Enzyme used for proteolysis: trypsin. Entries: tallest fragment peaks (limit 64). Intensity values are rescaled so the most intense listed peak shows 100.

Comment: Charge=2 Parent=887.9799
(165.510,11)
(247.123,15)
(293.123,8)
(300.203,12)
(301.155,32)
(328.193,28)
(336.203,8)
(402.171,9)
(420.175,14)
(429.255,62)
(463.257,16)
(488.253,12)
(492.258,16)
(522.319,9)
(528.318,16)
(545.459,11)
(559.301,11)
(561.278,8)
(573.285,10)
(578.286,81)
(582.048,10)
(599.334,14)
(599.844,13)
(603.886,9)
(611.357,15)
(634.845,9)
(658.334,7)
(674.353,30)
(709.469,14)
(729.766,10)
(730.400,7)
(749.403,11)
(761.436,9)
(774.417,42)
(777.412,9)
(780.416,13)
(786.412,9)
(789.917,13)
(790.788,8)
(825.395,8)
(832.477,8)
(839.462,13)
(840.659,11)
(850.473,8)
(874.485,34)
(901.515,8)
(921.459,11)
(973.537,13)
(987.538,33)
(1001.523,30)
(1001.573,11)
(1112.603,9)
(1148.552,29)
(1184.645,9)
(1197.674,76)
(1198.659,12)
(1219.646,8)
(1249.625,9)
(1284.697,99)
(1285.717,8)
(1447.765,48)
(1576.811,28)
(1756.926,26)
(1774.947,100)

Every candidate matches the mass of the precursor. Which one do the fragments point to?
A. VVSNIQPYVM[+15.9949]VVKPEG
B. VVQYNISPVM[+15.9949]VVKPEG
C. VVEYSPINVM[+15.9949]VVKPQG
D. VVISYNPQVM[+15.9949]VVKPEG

Selected: C, VVEYSPINVM[+15.9949]VVKPQG.

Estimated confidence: secure
Identified fragments:
- y3+, 301.155
- y4+, 429.255
- y5+, 528.318
- y7+, 774.417
- y9+, 987.538
- y11+, 1197.674
- y11++, 599.334
- y12+, 1284.697
- y13+, 1447.765
- y14+, 1576.811
- b3+, 328.193
- b5+, 578.286
- b9+, 1001.523
- b10+, 1148.552
- b15++, 850.473
- b14-H2O++, 777.412
- a9+, 973.537
- p+, 1774.947